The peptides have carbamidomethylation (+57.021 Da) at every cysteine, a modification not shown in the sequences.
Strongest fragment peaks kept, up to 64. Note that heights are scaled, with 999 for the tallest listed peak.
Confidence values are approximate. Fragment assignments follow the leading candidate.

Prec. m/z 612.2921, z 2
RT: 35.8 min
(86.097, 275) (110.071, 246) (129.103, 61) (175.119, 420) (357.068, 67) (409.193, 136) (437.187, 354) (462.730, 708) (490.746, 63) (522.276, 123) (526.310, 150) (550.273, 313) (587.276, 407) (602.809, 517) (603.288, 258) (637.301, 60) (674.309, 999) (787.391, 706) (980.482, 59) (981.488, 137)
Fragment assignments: 175.119: y1; 587.276: y5; 674.309: y6; 787.391: y7; 462.730: y8++; 437.187: b6; 550.273: b7; 637.301: b8; 409.193: a6; 522.276: a7; 603.288: precursor-H2O++; 86.097: L/I immonium; 110.071: H immonium
Ranking:
#1 GGGGAHLSPEGER (strong, 90%)
Theoretical neutral mass: 1222.5691 Da; Precursor error: +0.5 ppm; Bonds covered: 5 of 12; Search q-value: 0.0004; Protein: Molybdate transport regulator (modR, Q88QX4); Residues: 68-80; Taxon: Pseudomonas putida; Measured neutral mass: 1222.570 Da; Order taken from the database: G1-A5, P9-E12

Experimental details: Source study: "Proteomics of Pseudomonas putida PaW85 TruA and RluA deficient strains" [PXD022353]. Sample: Pseudomonas putida KT2440. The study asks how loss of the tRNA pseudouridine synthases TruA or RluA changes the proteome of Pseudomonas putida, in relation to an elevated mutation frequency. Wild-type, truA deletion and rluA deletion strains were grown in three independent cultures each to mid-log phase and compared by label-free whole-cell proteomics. Recorded for this sample: strain: PaW85 (KT2440 isogenic); material: whole cells; genotype: wild type; medium: M9 glucose + casamino acids; time: mid-log phase. The peptides come from proteins digested with trypsin. The mass spectrometer used for acquisition was LTQ Orbitrap XL.